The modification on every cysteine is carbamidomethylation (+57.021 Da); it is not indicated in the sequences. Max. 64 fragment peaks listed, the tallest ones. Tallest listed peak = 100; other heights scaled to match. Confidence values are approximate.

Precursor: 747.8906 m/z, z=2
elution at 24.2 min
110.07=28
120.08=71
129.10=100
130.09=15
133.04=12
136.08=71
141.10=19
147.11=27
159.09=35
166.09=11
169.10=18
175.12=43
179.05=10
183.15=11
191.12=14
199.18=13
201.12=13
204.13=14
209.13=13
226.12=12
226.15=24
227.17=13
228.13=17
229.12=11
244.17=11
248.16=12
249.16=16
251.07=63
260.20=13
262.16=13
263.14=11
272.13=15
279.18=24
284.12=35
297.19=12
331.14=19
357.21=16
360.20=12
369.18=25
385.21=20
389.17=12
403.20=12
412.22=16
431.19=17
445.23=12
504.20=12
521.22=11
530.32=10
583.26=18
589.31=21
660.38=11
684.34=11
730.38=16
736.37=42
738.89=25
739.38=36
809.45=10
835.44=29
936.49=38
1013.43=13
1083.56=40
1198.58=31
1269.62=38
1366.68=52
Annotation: y1 +R at 175.12 | y4 +GAG at 360.20 | y6 +TQ at 589.31 | y7 +F at 736.37 | y8 +V at 835.44 | y9 +T at 936.49 | y10 +F at 1083.56 | y11 +D at 1198.58 | y12 +A at 1269.62 | y13 +P at 1366.68 | b2 +KP at 226.15 | b3 +A at 297.19 | b4 +D at 412.22 | b2-NH3 at 209.13 | b3-H2O at 279.18 | b8-NH3^2+ at 445.23 | precursor-H2O^2+ at 738.89 | precursor-NH3^2+ at 739.38 | int PAD at 284.12 | int PADF at 431.19 | imm F at 120.08
Likeliest peptide: KPADFTVFTQGAGR - very strong
Elemental formula: C67H103N19O20
Explained intensity: 43%
Bonds covered: 10 of 13
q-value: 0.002
Neutral mass: 1493.767 Da

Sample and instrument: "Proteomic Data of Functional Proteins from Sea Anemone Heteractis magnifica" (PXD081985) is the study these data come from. Tissue lysed in urea buffer with protease inhibitors, 10 kDa ultrafiltration, TCEP reduction, iodoacetamide alkylation, acetone precipitation, trypsin digestion, C18 desalting; Easy-nanoLC 1200 with Q Exactive Plus, positive mode, HCD data-dependent acquisition. The sample: organism: Heteractis magnifica; material: tentacle tissue. Enzymatic digestion was performed using trypsin. Fragmentation mode: HCD.